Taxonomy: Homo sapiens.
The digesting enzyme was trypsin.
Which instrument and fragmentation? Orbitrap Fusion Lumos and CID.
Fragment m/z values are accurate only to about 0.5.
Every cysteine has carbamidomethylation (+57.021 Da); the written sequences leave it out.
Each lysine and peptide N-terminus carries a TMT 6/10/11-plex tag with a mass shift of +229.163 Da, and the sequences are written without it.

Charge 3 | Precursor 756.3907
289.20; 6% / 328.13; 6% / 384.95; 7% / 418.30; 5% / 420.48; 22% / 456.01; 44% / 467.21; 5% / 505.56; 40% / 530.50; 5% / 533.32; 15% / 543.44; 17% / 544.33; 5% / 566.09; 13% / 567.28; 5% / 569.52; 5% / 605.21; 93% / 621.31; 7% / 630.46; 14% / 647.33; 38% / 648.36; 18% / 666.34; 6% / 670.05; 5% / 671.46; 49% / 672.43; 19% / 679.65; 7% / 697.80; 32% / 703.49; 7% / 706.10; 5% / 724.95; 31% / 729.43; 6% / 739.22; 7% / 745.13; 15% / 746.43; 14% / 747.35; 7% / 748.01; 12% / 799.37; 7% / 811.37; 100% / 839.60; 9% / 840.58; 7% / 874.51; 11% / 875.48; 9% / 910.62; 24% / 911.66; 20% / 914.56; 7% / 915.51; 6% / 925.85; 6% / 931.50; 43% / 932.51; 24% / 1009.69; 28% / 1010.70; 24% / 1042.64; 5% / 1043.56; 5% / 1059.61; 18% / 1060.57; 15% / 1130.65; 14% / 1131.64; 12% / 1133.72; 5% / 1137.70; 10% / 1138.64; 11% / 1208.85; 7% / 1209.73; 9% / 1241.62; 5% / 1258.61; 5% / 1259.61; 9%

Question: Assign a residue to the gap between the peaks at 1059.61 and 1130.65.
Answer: Delta = 71.04; match: alanine (A) (residue mass 71.04).

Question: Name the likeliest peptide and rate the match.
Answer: DVVQPAAVQAQGQVNDENR
Match probability: 0.99
Alternatives: nothing close

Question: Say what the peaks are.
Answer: {"y2": 289.20, "y3": 418.30, "b6++": 420.48, "b7++": 456.01, "b8++": 505.56, "y9++": 530.50, "y4": 533.32, "b3": 543.44, "b3 M+1": 544.33, "y10++": 566.09, "b9++": 569.52, "b10++": 605.21, "y5": 647.33, "y5 M+1": 648.36, "b4": 671.46, "b4 M+1": 672.43, "y12++": 679.65, "b12++": 697.80, "y13-H2O++": 706.10, "y6-NH3": 729.43, "y6": 746.43, "y6 M+1": 747.35, "b14++": 811.37, "b6": 839.60, "y7": 874.51, "b7": 910.62, "y8-NH3": 914.56, "y8": 931.50, "y8 M+1": 932.51, "b8": 1009.69, "y9": 1059.61, "y9 M+1": 1060.57, "y10": 1130.65, "y10 M+1": 1131.64, "b9": 1137.70, "b10": 1208.85, "y11-NH3": 1241.62, "y11": 1258.61}

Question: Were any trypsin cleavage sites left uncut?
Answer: None.